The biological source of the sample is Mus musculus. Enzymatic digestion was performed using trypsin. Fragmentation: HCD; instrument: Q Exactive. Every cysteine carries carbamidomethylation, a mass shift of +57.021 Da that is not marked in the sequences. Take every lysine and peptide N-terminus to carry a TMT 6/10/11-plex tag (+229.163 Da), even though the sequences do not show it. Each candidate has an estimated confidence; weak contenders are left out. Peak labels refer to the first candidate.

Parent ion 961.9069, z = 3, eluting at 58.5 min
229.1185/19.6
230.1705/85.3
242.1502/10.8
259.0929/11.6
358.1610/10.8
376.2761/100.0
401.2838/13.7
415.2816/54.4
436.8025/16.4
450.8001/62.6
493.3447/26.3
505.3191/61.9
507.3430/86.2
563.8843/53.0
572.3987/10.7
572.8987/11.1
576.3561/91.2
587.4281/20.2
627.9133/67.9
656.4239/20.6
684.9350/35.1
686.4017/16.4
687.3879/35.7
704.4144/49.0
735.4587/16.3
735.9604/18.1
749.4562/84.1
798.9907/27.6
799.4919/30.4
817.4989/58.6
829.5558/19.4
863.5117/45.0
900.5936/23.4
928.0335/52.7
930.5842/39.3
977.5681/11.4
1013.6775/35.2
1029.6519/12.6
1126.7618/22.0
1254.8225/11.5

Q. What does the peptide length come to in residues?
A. 20 residues.

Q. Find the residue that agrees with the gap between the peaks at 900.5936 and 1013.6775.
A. Gap of 113.0839 observed, consistent with residue mass 113.0841 for leucine or isoleucine (L/I).

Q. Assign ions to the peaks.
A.
ion	m/z
y1	376.2761
y3	576.3561
b5²⁺	507.3430
intact tag	230.1705
b10²⁺	749.4562
b7²⁺	627.9133
b4²⁺	450.8001
y2	505.3191
y5	817.4989
b3²⁺	415.2816
b6²⁺	563.8843
b13²⁺	928.0335
y4	704.4144
b12²⁺	863.5117
y6	930.5842
y4-NH3	687.3879
b5	1013.6775
b9²⁺	684.9350
y5-H2O	799.4919
b11²⁺	798.9907
b4	900.5936
b6	1126.7618
b8²⁺	656.4239
b1	587.4281
internal-EV	229.1185
b3	829.5558
y4-H2O	686.4017
y7	1029.6519
internal-EE	259.0929
b7	1254.8225
b14²⁺	977.5681
internal-LQ	242.1502
internal-EVE	358.1610

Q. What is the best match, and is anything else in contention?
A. KLEALLQGGEVEEVILQAEK
Reliability: firm, 99%

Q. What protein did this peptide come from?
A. NADH dehydrogenase [ubiquinone] 1 alpha subcomplex subunit 5 (Ndufa5, Q9CPP6), residues 67 to 86.

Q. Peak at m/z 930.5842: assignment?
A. Ion y6 is the peak at m/z 930.5842: the last 6 residues (ILQAEK), charge 1+.